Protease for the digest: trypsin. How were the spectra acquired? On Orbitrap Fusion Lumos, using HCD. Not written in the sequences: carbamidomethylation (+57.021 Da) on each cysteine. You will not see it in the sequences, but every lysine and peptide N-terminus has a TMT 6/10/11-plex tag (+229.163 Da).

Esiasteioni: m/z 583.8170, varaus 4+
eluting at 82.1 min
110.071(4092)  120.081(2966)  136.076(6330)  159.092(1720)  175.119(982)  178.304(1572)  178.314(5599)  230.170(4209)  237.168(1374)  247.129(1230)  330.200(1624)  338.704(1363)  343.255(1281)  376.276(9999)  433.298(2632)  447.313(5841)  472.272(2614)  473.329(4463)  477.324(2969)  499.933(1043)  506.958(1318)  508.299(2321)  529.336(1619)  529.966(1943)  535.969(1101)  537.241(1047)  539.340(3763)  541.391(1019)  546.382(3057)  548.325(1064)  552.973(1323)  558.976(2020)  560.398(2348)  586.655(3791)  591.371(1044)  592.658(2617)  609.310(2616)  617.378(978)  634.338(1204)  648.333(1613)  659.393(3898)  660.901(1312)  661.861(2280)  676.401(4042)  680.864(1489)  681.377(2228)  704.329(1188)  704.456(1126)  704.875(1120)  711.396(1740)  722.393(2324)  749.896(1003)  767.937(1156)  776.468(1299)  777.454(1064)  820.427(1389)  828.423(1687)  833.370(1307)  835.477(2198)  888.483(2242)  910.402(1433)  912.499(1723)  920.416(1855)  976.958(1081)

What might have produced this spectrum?
TYDLLHADHLFTHYK, probability 99%

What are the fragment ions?
110.071: Imm-H | 120.081: Imm-F | 136.076: Imm-Y | 230.170: tag ion | 338.704: y(3)^2 | 376.276: y(1) | 499.933: y(10)^3 | 539.340: y(2) | 609.310: b(3) | 648.333: b(9)^2 | 676.401: y(3) | 680.864: y(9)^2 | 704.875: b(10)^2 | 722.393: b(4) | 777.454: y(4) | 835.477: b(5)

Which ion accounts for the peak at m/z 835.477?
The peak at m/z 835.477 belongs to b(5), i.e. the first 5 residues (TYDLL), charge 1+.

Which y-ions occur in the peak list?
y1, y2, y3, y4, y9 and y10.

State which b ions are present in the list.
b3, b4, b5, b9 and b10.

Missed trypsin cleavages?
No missed cleavages.